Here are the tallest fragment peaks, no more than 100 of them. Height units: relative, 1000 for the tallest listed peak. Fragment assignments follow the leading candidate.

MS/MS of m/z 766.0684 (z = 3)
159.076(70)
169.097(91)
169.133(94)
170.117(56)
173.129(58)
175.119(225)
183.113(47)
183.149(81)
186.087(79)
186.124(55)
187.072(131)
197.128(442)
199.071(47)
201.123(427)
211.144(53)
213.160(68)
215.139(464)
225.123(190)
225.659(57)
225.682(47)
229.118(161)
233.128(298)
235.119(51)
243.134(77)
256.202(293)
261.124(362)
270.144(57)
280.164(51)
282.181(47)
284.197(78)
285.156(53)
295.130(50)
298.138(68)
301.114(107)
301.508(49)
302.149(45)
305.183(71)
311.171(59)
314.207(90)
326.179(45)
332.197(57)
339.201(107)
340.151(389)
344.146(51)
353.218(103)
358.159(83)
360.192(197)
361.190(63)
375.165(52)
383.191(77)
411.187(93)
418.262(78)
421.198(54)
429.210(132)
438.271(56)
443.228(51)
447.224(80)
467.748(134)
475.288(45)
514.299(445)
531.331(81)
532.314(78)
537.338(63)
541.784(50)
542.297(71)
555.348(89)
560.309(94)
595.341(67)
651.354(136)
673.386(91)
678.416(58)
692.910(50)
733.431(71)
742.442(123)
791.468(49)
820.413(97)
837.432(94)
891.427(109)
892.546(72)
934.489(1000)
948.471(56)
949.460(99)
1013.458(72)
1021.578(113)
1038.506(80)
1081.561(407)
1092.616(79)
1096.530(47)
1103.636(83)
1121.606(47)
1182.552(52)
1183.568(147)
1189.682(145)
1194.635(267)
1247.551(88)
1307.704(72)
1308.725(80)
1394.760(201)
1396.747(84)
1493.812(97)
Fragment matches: 175.119 -> y1+, 514.299 -> y4+, 651.354 -> y5+, 326.179 -> y5++, 837.432 -> y6+, 934.489 -> y7+, 467.748 -> y7++, 1081.561 -> y8+, 1194.635 -> y9+, 1307.704 -> y10+, 1394.760 -> y11+, 1493.812 -> y12+, 243.134 -> b2+, 358.159 -> b3+, 820.413 -> y6-NH3+, 225.123 -> b2-H2O+, 340.151 -> b3-H2O+, 411.187 -> b4-H2O+, 215.139 -> a2+, 301.114 -> int. DAN, 314.207 -> int. SLL, 360.192 -> int. PYV, 375.165 -> int. NPY, 421.198 -> int. PWH, 447.224 -> int. PYVS, 560.309 -> int. PYVSL, 673.386 -> int. PYVSLL
Assignment: EIDANPYVSLLFPWHPLER
Est. probability: 0.99
Next best: none
Modified residues: none; Elemental formula: C109H158N26O29; Error: +6.3 ppm; Matched intensity: 44%; Bond coverage: 12 of 18; Measured neutral mass: 2295.183 Da
Probably co-isolated: DLDPAETLFIIASK, 2+, precursor 766.92. Ions: 229.118 -> b2+, 305.183 -> y3+, 344.146 -> b3+, 418.262 -> y4+, 678.416 -> y6+, 892.546 -> y8+, 1189.682 -> y11+

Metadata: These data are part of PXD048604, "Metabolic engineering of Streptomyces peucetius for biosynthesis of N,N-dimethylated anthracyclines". Organism of origin: Streptomyces peucetius subsp. caesius. Cleavage enzyme: trypsin. The instrument was Q Exactive HF, and the fragmentation method was HCD.